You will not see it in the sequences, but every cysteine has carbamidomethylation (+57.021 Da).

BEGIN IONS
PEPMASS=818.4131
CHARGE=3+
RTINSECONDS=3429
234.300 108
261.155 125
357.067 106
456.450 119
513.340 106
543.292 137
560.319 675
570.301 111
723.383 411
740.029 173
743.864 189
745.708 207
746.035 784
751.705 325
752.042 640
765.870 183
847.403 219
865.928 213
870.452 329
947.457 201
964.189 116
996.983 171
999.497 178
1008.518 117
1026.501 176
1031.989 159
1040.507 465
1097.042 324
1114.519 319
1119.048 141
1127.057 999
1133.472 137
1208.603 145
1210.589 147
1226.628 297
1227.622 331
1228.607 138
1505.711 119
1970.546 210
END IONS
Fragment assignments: 261.155 y2 +NK | 560.319 y4 +WL | 723.383 y5 +Y | 870.452 y6 +F | 999.497 y7 +E | 1114.519 y8 +D | 1127.057 y19++ | 751.705 y19+++ | 1226.628 b12 | 543.292 y4-NH3 | 1210.589 y9-NH3 | 1026.501 y17-NH3++ | 752.042 y19+++ iso1 | 1227.622 b12 iso1
Best candidate: SIPSLEIDNASVLDEFYWLNK, probability 90%
Modified residues: none
Error: +0.5 ppm
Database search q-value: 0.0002
Stretches of unproven order: S1-I2, P3-V12, W18-L19, N20-K21

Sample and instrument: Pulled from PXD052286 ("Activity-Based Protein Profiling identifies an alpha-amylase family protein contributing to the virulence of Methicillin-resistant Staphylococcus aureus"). The sample originates from Staphylococcus aureus. Activity-based protein profiling was used to find active retaining glycosidases in methicillin-resistant Staphylococcus aureus as possible drug targets. Live USA300 JE2 cells were labelled with a cocktail of three biotinylated glycosidase probes or with DMSO vehicle, in three biological replicates, and the probe-bound proteins were enriched on streptavidin and identified by LC-MS/MS. Candidate enzymes were then tested by CRISPRi silencing for growth, biofilm formation and virulence. The sample: strain: USA300 JE2; material: cells; medium: tryptic soy agar with 100 mM MgCl2; time: 24 h growth; extract: streptavidin enrichment of probe-labelled proteins. Digestion enzyme: trypsin. The mass spectrometer used was LTQ Orbitrap, with CID as the fragmentation method.